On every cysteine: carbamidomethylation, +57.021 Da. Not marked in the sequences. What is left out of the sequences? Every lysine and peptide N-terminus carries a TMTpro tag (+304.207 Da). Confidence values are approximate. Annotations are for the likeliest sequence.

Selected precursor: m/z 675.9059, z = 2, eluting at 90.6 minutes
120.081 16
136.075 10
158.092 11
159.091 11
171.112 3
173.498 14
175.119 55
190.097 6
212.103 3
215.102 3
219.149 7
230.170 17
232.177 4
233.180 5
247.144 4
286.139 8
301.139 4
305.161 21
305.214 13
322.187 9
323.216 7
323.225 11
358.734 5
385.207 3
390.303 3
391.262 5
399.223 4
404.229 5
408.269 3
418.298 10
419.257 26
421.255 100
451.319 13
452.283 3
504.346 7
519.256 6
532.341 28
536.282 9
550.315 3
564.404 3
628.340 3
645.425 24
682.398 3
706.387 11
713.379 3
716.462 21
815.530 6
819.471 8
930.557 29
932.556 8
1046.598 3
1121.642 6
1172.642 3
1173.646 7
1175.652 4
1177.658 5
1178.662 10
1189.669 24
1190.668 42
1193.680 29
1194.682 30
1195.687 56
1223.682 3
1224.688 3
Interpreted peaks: y1 = 175.119 | y2 = 322.187 | y3 = 421.255 | y4 = 536.282 | y6 = 706.387 | y7 = 819.471 | y8 = 932.556 | b1 = 419.257 | b2 = 532.341 | b3 = 645.425 | b4 = 716.462 | b5 = 815.530 | b6 = 930.557 | y1-NH3 = 158.092 | y2-NH3 = 305.161 | y3-NH3 = 404.229 | y4-NH3 = 519.256 | a1 = 391.262 | a2 = 504.346 | internal-AV = 171.112 | internal-VD = 215.102 | internal-VF-CO = 219.149 | internal-VF = 247.144 | internal-AVD = 286.139 | internal-AVDV = 385.207 | internal-LAVD = 399.223 | Imm-F = 120.081 | tag ion = 305.214
Peptide candidates:
- NLLAVDVFR - secure
Modified residues: only the fixed ones
Formula: C56[13C]7H104N14[15N]2O16
Monoisotopic mass: 1349.7992 Da
Precursor error: -1.4 ppm
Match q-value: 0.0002

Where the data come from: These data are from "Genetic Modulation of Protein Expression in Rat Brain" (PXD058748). Biological source: Rattus norvegicus. Conditions of this sample: material: whole brain. Digested with trypsin. The mass spectrometer used was Orbitrap Fusion, with HCD as the fragmentation method.